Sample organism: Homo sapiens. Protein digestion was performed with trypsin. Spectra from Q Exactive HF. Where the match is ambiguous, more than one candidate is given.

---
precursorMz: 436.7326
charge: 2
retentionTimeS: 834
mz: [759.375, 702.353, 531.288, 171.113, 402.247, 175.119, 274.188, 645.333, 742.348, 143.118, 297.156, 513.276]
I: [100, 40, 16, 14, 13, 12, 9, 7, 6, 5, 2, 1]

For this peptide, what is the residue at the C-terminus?
Arginine, R.

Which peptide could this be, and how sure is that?
LGGGGDLGAR, 99%

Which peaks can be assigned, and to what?
y9 at 759.375, y8 at 702.353, y5 at 531.288, b2 at 171.113, y1 at 175.119, y7 at 645.333, y9-NH3 at 742.348, a2 at 143.118, y5-H2O at 513.276

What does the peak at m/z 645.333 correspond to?
Peak m/z 645.333 -> y7: the last 7 residues (GGDLGAR), charge 1+.

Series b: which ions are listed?
b2.

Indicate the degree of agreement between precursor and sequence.
The calculated m/z comes out at 436.7329, for an error of -0.6 ppm.

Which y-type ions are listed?
y1, y5, y7, y8 and y9.